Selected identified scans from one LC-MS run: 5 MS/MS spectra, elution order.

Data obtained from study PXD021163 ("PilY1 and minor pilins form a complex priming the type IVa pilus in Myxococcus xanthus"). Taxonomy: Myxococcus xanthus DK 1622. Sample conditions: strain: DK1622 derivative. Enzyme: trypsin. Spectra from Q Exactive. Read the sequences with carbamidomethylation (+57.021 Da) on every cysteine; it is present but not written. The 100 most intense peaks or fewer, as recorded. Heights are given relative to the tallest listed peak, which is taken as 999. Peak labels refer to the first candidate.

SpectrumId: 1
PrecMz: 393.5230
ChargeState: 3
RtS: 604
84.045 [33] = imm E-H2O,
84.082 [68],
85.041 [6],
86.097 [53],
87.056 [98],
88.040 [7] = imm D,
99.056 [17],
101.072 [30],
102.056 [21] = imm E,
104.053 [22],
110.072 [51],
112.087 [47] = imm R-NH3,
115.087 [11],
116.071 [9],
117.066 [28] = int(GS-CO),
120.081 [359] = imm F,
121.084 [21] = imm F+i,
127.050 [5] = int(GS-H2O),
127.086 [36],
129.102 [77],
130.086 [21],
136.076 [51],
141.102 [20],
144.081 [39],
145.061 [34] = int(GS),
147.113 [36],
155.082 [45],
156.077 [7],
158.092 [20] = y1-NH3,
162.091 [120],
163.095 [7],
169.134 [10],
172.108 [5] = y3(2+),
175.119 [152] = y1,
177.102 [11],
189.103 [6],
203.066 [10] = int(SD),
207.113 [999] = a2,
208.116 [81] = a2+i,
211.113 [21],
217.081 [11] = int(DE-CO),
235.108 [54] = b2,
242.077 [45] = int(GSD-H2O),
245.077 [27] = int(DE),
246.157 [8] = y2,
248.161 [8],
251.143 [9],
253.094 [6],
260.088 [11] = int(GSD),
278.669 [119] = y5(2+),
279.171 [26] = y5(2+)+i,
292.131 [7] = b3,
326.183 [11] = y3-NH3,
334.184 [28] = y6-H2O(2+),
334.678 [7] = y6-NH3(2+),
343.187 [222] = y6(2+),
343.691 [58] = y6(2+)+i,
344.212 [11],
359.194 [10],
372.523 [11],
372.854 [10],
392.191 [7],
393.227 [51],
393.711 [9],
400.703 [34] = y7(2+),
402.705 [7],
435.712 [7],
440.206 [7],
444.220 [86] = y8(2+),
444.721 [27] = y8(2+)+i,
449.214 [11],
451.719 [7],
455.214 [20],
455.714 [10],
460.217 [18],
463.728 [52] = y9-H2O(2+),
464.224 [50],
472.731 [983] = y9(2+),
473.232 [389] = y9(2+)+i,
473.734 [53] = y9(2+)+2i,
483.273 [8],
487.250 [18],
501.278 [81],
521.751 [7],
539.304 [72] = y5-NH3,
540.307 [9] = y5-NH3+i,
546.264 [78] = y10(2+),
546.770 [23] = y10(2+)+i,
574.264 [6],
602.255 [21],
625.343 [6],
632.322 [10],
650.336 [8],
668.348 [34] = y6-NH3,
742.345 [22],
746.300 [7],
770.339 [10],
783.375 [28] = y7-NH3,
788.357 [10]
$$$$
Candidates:
1. SFGSDEGRPAR	almost certain
Formula: C48H75N17O18; Error: -0.4 ppm; Explained intensity: 76%; Backbone bonds with an ion: 9 of 10

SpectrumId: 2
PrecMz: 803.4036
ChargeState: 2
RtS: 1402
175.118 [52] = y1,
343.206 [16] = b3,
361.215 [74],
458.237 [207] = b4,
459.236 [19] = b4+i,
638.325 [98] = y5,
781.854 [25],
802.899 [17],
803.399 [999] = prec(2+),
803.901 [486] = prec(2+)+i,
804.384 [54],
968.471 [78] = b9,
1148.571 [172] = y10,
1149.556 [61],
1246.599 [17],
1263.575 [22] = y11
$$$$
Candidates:
1. SVRDGQPLDTYQAR	highly likely
Formula: C67H108N22O24; Error: +1.2 ppm; Explained intensity: 90%; Backbone bonds with an ion: 4 of 13

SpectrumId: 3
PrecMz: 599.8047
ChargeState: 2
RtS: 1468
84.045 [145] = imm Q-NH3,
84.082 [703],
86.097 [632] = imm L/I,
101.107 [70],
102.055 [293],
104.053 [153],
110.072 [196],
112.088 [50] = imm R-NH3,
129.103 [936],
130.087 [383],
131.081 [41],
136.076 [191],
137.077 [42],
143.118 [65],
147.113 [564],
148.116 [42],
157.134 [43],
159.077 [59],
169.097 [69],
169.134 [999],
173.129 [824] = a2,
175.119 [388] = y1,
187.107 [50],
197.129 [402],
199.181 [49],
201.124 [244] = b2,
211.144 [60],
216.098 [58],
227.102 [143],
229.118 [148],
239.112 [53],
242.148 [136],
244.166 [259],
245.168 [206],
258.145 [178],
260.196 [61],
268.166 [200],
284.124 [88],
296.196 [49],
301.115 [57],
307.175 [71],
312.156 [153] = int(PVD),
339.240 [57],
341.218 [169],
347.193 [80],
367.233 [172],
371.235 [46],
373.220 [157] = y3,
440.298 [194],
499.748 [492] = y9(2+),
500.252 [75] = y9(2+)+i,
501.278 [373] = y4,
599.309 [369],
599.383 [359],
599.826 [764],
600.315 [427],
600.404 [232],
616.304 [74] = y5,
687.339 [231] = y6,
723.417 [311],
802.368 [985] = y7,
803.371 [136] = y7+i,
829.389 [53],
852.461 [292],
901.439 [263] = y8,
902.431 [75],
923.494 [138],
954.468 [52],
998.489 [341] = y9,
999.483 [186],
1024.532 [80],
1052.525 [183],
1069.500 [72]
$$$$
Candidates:
1. SIPVDADQPTR	almost certain
Formula: C50H83N15O19; Error: -3.4 ppm; Explained intensity: 33%; Backbone bonds with an ion: 8 of 10

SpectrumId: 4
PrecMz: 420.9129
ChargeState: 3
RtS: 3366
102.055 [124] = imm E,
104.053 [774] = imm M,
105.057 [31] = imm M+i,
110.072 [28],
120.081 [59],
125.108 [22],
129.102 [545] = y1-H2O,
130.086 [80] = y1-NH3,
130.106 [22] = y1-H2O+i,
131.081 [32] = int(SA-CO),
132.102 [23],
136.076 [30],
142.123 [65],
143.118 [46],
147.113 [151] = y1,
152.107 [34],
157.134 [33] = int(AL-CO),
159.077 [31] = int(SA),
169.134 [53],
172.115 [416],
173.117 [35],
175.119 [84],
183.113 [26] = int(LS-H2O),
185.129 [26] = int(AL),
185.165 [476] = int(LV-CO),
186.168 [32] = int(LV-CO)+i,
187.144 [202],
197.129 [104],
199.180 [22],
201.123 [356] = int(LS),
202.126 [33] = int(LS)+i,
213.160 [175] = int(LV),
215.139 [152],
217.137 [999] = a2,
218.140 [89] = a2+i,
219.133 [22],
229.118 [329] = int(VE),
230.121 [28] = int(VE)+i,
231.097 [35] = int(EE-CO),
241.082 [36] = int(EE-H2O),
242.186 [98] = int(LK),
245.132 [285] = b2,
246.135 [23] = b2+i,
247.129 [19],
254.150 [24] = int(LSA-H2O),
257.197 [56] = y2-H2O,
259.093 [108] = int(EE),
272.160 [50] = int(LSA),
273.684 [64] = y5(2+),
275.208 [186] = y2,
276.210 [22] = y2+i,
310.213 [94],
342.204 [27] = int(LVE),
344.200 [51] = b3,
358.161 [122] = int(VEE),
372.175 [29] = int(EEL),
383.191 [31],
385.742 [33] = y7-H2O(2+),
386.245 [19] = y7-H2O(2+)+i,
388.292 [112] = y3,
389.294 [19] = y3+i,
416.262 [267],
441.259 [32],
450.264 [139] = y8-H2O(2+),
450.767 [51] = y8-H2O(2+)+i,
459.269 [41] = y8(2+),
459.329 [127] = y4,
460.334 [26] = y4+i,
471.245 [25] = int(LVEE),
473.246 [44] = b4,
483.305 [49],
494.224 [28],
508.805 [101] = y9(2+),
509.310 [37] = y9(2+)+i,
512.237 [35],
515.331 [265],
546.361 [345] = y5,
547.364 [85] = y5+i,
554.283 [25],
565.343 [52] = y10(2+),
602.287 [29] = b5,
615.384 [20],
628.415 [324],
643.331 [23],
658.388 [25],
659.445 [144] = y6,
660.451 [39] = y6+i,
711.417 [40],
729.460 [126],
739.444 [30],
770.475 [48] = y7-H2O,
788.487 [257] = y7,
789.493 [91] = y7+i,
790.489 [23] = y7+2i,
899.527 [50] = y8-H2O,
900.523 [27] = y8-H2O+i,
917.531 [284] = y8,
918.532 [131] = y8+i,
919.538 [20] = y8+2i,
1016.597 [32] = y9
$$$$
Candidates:
1. MLVEELSALKK	almost certain
Formula: C56H101N13O17S; Error: +0.8 ppm; Explained intensity: 74%; Backbone bonds with an ion: 10 of 10
Probably mixed in: LTLVGALR, 2+, precursor 421.78. Ions: 175.12 y1, 215.14 b2, 416.26 y4, 515.33 y5, 628.42 y6, 729.46 y7

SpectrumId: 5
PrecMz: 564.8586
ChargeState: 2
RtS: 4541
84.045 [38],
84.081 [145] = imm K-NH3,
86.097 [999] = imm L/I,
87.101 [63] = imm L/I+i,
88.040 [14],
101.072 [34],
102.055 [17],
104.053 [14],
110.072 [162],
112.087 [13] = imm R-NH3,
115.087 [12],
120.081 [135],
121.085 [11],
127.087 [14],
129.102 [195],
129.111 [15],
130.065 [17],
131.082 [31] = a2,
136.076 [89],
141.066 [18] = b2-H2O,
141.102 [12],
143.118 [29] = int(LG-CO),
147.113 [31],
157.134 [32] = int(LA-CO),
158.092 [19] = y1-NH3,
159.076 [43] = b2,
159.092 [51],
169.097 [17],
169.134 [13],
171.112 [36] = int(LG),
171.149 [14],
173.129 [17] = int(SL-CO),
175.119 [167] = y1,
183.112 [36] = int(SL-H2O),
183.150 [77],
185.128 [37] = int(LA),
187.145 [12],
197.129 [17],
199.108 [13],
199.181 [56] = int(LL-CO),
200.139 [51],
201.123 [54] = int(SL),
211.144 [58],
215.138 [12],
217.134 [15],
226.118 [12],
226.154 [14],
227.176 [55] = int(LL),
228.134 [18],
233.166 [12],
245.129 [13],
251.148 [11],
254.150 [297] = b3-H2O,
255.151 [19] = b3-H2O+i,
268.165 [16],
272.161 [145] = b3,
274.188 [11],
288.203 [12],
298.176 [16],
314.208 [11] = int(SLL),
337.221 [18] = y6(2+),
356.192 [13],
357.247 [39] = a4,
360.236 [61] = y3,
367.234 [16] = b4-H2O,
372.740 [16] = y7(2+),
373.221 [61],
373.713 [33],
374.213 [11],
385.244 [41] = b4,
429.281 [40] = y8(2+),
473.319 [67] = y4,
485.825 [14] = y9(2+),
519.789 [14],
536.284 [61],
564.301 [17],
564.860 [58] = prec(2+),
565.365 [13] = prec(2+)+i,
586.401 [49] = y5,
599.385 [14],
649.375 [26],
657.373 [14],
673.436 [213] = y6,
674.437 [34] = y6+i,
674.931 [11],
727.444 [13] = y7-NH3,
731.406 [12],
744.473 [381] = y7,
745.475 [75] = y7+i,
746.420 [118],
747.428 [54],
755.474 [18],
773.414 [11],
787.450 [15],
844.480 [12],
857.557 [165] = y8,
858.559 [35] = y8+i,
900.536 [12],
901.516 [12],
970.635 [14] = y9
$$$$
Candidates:
1. ASLLASLLGKR	almost certain
Formula: C50H93N15O14; Error: +0.0 ppm; Explained intensity: 67%; Backbone bonds with an ion: 8 of 10